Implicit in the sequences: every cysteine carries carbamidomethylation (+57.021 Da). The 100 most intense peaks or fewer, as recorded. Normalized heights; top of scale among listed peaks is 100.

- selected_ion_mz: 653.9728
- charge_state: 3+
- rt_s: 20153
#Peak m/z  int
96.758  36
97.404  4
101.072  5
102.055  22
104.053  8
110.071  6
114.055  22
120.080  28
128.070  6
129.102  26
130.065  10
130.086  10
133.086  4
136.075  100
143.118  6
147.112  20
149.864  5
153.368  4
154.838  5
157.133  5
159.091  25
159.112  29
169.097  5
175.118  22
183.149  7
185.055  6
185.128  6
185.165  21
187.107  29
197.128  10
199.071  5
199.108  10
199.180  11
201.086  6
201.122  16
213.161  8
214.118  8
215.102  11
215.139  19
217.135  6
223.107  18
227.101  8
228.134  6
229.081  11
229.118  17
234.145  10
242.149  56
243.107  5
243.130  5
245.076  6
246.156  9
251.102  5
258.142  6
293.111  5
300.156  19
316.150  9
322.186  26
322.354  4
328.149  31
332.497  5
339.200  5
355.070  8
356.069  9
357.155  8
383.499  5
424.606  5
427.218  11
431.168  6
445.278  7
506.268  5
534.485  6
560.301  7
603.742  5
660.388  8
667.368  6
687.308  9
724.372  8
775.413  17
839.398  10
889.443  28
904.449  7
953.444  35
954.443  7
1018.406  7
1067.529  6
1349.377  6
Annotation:
  147.112 y1
  234.145 y2
  660.388 y6
  775.413 y7
  904.449 y8
  1067.529 y9
  114.055 b1
  229.081 b2
  328.149 b3
  427.218 b4
  129.102 y1-18
  130.086 y1-17
  201.122 y4-17^2
  322.186 y6-17^2
  201.086 a2
  300.156 a3
  316.150 internal VES
  102.055 immonium E
  136.075 immonium Y
Match: [Acetyl]-ADVVESYSYEDIEAISK, 99%
Matched intensity: 34%
Bond coverage: 10 of 16
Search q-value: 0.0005
From protein: Purine nucleoside phosphorylase (TRIADDRAFT_55525, B3RV48)
Residues whose order the peaks leave open: E5-S8, I12-I15

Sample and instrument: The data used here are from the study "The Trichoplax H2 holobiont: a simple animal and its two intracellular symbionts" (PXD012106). Sample from Trichoplax sp. H2. Sample conditions: material: whole animals. The proteins underwent trypsin digestion. Acquired on Q Exactive with HCD.